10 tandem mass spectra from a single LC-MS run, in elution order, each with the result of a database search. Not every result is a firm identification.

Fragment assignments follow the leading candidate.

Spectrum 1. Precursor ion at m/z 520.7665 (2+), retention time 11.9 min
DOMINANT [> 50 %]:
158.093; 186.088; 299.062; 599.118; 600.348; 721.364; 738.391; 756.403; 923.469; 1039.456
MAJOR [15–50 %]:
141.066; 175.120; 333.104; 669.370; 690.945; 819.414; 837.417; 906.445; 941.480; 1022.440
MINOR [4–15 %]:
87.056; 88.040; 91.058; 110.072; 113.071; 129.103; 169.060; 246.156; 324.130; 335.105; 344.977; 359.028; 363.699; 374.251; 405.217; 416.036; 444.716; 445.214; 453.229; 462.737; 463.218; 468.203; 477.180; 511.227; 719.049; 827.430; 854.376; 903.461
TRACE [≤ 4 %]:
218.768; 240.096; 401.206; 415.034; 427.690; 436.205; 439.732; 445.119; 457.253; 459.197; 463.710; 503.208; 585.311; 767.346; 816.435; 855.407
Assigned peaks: -
ID: unassigned
Precursor neutral mass: 1039.518 Da

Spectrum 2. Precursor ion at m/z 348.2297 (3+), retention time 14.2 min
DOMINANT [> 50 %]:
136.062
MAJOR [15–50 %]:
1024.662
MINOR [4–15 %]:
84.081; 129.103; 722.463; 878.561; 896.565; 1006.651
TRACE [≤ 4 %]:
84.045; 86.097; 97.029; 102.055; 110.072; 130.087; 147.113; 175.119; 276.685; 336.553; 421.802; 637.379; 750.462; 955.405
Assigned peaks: y1-H2O 129.103 | imm. K-NH3 84.081 | b8 896.565 | b8-H2O 878.561 | imm. L/I 86.097 | y1-NH3 130.087 | y1 147.113 | imm. E-H2O 84.045 | b7-H2O 750.462 | b6-H2O 637.379 | a1 102.055 | y7^2 421.802
ID: EAKRIGIKK (prob. 0.85)
Bond coverage: 2 of 8
Precursor neutral mass: 1041.667 Da
Residues the ladder does not order: E1-A2, K3-K8

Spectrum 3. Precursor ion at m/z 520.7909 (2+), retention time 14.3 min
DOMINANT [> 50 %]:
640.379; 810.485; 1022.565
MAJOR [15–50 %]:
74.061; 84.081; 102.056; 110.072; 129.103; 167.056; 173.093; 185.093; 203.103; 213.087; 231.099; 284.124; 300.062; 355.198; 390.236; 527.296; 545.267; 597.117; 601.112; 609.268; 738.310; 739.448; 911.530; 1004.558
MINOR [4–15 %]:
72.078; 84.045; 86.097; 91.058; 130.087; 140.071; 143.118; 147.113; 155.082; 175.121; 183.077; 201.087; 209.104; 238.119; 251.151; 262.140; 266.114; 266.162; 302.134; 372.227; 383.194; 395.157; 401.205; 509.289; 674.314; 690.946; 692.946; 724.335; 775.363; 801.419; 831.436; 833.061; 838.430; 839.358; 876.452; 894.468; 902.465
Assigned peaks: -
ID: not identified
Precursor neutral mass: 1039.567 Da

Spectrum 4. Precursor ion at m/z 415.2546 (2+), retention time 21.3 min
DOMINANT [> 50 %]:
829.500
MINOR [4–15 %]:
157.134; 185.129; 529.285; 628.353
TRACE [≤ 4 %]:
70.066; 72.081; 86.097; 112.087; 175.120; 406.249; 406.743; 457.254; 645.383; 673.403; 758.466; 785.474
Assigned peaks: p 829.500 | a2 157.134 | y6-NH3 628.353 | b2 185.129 | y5-NH3 529.285 | y6 645.383 | y1 175.120 | imm. L/I 86.097 | imm. V 72.081 | y7 758.466 | p-NH3^2 406.743 | imm. R-NH3 112.087 | p-H2O^2 406.249
ID: AIVRSGAR (prob. 0.80)
Precursor neutral mass: 828.495 Da

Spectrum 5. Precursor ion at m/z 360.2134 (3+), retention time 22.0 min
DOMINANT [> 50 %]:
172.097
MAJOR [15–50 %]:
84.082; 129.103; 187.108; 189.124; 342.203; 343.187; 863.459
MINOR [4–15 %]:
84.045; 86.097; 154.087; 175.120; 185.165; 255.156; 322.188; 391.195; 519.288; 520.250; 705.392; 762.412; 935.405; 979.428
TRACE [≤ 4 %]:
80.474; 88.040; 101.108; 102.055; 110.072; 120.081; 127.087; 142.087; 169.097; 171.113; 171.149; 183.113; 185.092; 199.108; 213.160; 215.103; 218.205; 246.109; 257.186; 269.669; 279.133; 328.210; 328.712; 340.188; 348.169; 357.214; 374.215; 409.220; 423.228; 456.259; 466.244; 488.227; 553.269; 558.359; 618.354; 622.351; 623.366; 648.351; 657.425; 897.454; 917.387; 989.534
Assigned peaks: -
ID: no peptide assigned
Precursor neutral mass: 1077.618 Da
Several fragments fit a peptide of similar m/z: DVTGSVKSER [z=3] - y1 175.120 | b2 215.103 | y3 391.195 | y4 519.288 | y5 618.354 | y6 705.392 | y7 762.412 | y8 863.459

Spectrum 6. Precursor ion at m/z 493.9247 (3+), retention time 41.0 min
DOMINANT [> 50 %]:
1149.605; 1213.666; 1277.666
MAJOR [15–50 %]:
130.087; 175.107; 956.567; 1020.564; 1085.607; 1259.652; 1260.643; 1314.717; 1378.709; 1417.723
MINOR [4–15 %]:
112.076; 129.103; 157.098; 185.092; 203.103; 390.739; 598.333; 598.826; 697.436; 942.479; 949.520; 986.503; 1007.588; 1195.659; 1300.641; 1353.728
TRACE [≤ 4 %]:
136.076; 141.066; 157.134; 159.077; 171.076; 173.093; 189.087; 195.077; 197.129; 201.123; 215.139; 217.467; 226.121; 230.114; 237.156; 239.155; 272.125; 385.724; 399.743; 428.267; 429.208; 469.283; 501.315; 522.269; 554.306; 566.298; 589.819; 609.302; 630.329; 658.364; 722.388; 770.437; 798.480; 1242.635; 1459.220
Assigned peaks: -
ID: no peptide assigned
Precursor neutral mass: 1478.752 Da

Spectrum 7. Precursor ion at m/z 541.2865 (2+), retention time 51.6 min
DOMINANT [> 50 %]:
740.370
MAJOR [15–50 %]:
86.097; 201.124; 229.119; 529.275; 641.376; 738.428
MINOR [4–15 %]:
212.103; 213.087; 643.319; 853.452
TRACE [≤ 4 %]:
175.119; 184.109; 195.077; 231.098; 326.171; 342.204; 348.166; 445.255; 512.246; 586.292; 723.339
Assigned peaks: y6 740.370 | b2 229.119 | a2 201.124 | imm. L/I 86.097 | y4 529.275 | y7 853.452 | internal-PN 212.103 | y5 643.319 | y1 175.119 | y4-NH3 512.246 | y6-NH3 723.339 | b3 342.204 | internal-PN-CO 184.109
ID: DIIPNPQER (prob. 0.90)
Bond coverage: 5 of 8
Precursor neutral mass: 1080.558 Da
Residues the ladder does not order: D1-I2, P6-E8

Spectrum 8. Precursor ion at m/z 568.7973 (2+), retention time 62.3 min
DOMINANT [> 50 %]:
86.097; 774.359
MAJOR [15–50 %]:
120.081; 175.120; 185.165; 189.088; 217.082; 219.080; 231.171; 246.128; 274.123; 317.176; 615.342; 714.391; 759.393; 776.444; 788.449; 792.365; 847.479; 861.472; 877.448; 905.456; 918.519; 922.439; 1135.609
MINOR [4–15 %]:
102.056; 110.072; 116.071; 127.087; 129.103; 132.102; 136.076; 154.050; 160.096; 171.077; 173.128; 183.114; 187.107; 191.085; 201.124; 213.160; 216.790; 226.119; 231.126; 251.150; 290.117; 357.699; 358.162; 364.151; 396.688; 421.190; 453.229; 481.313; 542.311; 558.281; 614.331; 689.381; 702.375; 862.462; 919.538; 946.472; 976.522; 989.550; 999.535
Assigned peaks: imm. L/I 86.097 | b7-H2O 774.359 | imm. F 120.081 | y8 918.519 | y7 847.479 | b7 792.365 | y1 175.120 | b2 219.080 | a2 191.085 | b3 290.117 | y9 989.550 | b3-CH4SO 226.119
ID: M(+15.99)AANIFQGIR (prob. 0.40)
Precursor neutral mass: 1135.580 Da
Probable co-eluting peptide: SEFYKHIVL [z=2] - y1 132.102 | b2 217.082 | y2 231.171 | b3 364.151 | y4 481.313 | b7 905.456 | y7 919.538

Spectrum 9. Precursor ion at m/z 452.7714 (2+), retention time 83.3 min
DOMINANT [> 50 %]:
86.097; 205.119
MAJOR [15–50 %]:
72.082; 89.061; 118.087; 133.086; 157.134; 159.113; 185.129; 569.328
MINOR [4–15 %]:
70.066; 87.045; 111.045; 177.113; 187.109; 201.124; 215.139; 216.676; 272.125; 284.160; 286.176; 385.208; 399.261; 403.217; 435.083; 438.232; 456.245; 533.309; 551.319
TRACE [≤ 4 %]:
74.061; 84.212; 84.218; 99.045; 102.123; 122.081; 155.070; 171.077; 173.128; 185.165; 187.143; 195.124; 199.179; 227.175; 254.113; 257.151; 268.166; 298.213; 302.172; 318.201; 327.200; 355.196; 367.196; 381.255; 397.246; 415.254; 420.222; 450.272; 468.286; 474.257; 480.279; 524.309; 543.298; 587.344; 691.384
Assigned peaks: y2 205.119 | imm. L/I 86.097 | y1 118.087 | imm. V 72.082 | a2 157.134 | b2 185.129 | b6-H2O 569.328 | y2-H2O 187.109 | b5-H2O 456.245 | b3 286.176 | internal-IS 201.124 | internal-LT 215.139 | internal-LTST 403.217 | internal-LTS-H2O 284.160 | b5 474.257 | b4-H2O 355.196 | b6 587.344 | internal-LTS 302.172 | b3-H2O 268.166 | internal-STLI 415.254 | imm. T 74.061 | y3 318.201 | internal-IS-CO 173.128 | internal-LI 227.175 | internal-LI-CO 199.179 | internal-LT-CO 187.143
ID: ALTSTLISV (prob. 0.80)
Precursor neutral mass: 903.528 Da

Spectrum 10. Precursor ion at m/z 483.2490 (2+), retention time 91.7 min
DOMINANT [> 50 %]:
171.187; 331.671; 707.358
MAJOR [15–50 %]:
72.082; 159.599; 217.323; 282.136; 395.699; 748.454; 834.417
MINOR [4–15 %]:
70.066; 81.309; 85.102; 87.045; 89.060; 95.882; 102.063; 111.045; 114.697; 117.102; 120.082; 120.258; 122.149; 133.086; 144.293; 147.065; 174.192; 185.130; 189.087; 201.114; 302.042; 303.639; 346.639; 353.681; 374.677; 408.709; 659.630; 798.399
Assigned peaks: -
ID: none found
Precursor neutral mass: 964.483 Da

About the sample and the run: Sample: Homo sapiens. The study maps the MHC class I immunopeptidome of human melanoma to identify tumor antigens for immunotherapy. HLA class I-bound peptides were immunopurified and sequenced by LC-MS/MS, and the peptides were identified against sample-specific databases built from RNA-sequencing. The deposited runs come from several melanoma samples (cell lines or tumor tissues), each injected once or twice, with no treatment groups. Sample details: extract: MHC class I immunoprecipitated peptides. No digest: the peptides were measured without adding a protease. The mass spectrometer was orbitrap.